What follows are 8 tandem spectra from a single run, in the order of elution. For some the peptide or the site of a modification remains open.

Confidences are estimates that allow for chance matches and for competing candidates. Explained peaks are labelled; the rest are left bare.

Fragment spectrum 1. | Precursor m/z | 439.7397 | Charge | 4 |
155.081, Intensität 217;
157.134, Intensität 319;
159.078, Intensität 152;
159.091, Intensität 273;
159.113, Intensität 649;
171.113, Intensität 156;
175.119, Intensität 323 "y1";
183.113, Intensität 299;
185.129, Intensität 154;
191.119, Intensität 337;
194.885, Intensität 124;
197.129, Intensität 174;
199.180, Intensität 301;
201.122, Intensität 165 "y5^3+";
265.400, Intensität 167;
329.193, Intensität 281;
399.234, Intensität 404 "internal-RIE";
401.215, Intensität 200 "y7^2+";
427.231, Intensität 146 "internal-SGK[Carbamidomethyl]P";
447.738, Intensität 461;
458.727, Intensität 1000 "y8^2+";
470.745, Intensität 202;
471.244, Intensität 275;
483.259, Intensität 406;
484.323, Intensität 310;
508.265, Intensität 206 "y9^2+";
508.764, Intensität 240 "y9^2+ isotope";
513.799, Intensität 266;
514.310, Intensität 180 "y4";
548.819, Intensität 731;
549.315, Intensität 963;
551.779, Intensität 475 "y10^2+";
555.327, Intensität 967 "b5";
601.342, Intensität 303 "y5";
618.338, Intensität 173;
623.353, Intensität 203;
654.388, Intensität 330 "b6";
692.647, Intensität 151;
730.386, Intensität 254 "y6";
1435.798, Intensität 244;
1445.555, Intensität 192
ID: VRIEGVSVDAESGK[Carbamidomethyl]PR
Confidence: tentative, 40%

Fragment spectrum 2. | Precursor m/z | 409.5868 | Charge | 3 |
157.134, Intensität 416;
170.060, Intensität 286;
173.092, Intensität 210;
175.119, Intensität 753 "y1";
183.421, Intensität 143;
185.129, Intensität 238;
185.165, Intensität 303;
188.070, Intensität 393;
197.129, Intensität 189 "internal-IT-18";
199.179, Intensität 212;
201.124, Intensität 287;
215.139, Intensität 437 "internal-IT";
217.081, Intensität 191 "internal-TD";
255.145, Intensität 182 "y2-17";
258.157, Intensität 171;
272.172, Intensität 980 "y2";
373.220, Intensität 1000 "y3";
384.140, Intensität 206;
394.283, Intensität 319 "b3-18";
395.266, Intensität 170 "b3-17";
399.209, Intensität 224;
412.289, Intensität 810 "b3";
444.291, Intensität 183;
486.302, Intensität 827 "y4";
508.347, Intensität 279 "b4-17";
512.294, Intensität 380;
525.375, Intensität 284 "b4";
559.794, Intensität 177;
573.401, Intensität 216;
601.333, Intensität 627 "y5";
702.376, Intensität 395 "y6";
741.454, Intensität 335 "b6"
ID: [Carbamidomethyl]-KILITDLTPR
Confidence: leaning, 70%

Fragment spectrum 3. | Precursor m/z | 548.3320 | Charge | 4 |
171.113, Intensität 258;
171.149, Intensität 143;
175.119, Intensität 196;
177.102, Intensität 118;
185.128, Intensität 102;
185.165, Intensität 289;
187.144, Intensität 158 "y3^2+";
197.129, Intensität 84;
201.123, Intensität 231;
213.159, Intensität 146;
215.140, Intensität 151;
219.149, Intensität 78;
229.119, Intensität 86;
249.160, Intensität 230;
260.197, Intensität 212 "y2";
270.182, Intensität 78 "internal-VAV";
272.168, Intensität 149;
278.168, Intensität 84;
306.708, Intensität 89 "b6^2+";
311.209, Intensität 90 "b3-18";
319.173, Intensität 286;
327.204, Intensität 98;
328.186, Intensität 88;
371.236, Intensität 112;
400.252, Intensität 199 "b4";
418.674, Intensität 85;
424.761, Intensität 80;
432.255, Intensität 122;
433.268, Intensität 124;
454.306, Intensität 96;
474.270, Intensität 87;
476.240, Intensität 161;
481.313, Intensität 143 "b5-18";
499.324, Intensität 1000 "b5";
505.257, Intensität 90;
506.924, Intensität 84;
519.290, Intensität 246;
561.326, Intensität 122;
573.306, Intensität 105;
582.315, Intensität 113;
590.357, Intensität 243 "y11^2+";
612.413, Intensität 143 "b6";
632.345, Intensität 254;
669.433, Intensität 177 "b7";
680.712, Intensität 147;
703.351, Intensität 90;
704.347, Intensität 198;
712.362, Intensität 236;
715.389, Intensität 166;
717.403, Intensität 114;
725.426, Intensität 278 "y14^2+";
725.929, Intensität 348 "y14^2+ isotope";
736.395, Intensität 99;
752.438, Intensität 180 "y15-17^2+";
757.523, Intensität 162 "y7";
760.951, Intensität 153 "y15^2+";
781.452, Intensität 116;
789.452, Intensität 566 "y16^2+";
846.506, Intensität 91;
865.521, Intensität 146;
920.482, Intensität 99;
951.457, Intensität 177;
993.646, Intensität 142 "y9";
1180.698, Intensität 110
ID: KTVAVIGAGNVGEHVASLILLK at M+1
Confidence: fairly confident, 90%
Protein match: Malate dehydrogenase 1 (mdh1, O67655); Protein positions: 5-26

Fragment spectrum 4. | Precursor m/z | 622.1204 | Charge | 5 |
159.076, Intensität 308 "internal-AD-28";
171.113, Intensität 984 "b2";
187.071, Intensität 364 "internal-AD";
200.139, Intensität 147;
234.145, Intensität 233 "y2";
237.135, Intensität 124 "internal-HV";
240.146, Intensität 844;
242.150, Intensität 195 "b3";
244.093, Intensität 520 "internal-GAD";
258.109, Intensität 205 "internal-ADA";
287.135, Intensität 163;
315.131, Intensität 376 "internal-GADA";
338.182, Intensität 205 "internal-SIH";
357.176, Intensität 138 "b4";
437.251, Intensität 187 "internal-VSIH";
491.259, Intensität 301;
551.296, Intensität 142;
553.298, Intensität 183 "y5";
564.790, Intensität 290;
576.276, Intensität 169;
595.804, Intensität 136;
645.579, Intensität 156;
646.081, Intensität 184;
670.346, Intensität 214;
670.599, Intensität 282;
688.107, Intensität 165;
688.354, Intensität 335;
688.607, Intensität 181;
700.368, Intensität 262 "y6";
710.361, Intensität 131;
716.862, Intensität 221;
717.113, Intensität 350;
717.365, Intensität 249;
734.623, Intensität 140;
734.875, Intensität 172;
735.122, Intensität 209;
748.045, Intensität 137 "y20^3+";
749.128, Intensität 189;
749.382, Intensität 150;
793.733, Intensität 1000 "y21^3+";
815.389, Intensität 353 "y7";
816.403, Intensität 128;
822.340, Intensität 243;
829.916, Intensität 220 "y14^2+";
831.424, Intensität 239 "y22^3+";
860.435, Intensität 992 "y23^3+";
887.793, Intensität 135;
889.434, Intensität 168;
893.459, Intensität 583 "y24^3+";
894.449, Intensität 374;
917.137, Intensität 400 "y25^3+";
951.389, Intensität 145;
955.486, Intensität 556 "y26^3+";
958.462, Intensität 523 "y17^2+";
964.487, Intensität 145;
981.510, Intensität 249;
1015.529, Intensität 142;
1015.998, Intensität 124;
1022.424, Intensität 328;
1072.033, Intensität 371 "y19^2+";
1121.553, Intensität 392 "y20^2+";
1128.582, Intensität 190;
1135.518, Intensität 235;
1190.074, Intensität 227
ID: LGADAVSIHVNIGAEGEREMLKDFGYVSK at M+1
Confidence: confident, 99%
Protein match: 2-amino-3,7-dideoxy-D-threo-hept-6-ulosonate synthase (aroA', O67506); Protein positions: 104-132

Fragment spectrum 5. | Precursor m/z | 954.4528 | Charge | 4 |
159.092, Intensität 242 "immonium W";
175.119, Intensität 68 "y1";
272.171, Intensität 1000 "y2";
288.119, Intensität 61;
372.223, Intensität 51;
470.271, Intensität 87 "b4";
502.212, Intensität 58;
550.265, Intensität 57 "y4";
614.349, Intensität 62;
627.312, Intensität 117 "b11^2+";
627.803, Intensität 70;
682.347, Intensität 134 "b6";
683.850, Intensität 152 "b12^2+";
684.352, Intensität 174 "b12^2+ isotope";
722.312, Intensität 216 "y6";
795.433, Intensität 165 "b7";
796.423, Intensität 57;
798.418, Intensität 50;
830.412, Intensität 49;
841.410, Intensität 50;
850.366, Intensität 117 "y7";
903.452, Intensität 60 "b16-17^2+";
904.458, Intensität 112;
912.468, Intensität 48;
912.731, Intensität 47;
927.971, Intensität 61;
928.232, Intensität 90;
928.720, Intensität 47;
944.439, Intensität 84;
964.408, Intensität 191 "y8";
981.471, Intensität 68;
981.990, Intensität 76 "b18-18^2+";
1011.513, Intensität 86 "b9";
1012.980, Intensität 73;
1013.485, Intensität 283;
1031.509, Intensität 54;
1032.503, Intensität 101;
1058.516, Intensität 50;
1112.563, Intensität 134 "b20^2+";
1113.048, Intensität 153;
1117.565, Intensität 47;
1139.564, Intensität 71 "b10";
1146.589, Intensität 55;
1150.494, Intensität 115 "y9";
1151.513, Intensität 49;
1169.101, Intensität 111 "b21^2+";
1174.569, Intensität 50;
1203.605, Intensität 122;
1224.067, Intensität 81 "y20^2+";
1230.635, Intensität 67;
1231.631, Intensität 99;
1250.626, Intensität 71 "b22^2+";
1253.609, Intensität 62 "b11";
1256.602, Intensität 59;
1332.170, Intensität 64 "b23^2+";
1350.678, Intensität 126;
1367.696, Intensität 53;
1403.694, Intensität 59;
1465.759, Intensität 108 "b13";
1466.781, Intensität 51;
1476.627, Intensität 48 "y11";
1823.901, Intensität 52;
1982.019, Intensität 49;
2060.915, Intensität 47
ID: ARELPDISEQNLVEEVSAKDIYYWNQGDYDPR at M+2
Confidence: fairly confident, 90%
Protein match: Carbamoyl phosphate synthase small chain (carA, O66727); Protein positions: 146-177

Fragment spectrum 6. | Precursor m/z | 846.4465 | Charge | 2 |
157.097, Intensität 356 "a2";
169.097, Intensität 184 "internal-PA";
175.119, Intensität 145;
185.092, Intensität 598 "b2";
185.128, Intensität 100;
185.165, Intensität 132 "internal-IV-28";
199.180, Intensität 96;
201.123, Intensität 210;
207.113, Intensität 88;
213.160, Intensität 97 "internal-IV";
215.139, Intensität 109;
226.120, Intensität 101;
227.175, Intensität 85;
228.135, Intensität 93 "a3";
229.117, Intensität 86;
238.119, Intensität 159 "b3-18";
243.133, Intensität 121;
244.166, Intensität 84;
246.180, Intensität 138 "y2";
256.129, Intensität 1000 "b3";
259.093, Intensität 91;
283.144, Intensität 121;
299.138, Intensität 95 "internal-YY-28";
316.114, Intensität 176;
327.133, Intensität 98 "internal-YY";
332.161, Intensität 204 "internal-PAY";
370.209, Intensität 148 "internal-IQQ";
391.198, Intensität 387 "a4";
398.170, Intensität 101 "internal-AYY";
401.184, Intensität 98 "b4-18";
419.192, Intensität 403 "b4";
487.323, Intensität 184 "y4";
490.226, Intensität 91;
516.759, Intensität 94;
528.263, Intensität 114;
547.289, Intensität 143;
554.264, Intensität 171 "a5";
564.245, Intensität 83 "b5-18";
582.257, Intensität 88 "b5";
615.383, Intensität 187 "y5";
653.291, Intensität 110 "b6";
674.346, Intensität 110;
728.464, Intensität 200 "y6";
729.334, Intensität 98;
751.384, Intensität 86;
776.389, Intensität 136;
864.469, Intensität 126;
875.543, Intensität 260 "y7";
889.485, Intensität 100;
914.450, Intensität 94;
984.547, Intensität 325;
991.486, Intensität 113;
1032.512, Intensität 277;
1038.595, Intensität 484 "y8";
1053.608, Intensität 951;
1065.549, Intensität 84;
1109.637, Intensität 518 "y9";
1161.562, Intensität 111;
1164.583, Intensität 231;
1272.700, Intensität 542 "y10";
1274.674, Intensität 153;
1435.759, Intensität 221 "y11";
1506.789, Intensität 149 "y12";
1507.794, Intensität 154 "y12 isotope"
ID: SPAYYAYFIQQIVK at M+1
Confidence: confident, 99%
Protein match: Damage-control phosphatase ARMT1-like metal-binding domain-containing protein (aq_893, O67042); Protein positions: 49-62

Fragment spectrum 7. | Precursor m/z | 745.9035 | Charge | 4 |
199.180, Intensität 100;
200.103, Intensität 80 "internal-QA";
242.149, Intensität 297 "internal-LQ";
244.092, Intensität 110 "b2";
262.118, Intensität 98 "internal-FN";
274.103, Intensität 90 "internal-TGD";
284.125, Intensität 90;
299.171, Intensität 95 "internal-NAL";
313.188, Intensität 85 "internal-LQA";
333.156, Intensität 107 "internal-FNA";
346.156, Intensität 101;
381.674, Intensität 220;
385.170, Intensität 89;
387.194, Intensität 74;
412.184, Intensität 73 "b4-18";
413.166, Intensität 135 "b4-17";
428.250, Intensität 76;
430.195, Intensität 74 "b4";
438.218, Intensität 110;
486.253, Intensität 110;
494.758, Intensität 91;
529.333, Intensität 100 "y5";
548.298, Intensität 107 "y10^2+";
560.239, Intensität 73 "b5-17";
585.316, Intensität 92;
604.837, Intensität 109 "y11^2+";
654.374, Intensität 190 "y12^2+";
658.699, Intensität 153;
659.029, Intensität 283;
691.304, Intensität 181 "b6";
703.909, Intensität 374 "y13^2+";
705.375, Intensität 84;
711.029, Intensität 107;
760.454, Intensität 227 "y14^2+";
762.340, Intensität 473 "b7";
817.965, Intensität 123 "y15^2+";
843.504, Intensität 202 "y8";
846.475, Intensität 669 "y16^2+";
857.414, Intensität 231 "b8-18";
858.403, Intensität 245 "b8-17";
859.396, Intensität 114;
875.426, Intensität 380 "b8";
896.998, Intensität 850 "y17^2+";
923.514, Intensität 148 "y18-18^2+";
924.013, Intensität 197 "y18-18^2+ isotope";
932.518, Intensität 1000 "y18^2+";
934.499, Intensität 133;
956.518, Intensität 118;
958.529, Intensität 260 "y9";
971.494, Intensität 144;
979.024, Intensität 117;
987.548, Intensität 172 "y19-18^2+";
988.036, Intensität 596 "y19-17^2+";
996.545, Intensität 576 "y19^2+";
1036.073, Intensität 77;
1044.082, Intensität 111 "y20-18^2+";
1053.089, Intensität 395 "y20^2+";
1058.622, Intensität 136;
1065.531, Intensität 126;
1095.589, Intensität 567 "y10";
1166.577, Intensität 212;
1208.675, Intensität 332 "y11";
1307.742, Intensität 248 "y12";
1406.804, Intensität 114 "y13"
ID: QDSVFNALLQATGDIVVIHDSARPLATK at M+1
Confidence: confident, 99%
Protein match: 2-C-methyl-D-erythritol 4-phosphate cytidylyltransferase (ispD, O67343); Protein positions: 72-99

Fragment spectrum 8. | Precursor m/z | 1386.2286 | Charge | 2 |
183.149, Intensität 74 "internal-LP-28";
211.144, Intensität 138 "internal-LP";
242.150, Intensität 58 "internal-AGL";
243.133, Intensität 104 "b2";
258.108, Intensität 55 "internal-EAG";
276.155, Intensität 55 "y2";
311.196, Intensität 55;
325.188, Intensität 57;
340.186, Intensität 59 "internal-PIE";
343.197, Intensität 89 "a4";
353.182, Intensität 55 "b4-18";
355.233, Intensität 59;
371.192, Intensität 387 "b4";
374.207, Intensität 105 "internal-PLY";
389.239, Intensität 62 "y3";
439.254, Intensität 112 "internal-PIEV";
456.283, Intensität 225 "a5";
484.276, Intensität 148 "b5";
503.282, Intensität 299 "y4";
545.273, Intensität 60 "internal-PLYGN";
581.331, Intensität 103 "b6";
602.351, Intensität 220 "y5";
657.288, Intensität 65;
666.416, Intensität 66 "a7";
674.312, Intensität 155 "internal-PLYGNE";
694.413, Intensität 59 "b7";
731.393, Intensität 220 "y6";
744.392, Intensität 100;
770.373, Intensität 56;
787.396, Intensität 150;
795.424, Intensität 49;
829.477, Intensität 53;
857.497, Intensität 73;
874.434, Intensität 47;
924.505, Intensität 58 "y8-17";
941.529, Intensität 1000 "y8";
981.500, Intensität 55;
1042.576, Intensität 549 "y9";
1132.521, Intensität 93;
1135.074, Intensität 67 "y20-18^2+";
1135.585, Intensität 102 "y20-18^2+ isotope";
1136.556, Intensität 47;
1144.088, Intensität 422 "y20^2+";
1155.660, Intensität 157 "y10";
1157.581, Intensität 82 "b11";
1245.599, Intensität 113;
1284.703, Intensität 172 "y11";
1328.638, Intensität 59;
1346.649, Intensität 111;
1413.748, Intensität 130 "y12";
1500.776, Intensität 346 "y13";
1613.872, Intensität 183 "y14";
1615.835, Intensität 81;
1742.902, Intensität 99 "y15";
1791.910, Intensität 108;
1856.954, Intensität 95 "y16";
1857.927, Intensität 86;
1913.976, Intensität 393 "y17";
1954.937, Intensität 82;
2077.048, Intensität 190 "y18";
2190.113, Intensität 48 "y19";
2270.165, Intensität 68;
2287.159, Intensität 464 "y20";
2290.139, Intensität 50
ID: IEAGLPLYGNELSEEITPIEVNLEK at M+1
Confidence: confident, 99%
Protein match: Aminomethyltransferase (gcvT, O67441); Protein positions: 219-243

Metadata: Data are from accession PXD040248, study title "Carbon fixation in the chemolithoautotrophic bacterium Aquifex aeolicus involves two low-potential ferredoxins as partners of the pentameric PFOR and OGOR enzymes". The specimen is from Aquifex aeolicus. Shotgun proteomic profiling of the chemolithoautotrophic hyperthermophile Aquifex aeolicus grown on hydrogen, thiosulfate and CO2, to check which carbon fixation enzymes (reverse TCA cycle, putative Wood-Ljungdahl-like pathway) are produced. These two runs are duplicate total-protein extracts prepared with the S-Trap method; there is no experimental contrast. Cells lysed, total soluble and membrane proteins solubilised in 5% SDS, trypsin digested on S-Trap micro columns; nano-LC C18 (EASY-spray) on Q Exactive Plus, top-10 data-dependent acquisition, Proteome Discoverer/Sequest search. Protease: trypsin. Dissociation method: HCD.